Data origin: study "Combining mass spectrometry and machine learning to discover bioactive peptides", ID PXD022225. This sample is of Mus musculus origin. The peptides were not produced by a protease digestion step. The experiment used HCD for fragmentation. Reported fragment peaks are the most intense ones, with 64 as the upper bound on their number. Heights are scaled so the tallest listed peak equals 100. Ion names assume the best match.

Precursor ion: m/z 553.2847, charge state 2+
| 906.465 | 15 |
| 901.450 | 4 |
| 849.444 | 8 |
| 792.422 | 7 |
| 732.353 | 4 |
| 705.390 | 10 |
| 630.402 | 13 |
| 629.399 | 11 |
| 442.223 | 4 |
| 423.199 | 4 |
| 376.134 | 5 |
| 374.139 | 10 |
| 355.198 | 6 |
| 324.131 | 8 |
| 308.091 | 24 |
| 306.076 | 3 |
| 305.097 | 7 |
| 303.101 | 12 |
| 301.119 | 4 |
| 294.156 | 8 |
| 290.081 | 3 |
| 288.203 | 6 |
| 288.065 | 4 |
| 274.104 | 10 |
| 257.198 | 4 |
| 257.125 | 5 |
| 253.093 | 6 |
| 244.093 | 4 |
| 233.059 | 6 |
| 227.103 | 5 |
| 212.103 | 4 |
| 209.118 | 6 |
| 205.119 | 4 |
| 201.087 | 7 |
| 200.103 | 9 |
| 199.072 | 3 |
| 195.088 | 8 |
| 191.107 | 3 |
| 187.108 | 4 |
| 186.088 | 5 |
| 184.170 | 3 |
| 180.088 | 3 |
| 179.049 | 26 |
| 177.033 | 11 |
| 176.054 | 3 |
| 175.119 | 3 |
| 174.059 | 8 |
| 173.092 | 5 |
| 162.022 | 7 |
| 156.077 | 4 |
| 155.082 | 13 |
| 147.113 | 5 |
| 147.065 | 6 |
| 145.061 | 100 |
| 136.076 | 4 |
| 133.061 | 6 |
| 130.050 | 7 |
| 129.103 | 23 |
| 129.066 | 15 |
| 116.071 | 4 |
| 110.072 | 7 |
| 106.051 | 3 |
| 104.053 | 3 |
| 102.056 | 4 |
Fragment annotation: y_1 +S = 106.051; y_2 +V = 205.119; y_7 = 705.390; y_8 +S = 792.422; y_9 +G = 849.444; y_10 +G = 906.465; b_2 +AG = 129.066; b_3 +A = 200.103; b_4 +G = 257.125; b_11 = 901.450; y_2-H2O = 187.108; b_11-H2O++ = 442.223
Putative peptide: AGAGGSGSRISVS
Chance of being right: 0.99
Calculated mass: 1104.5523 Da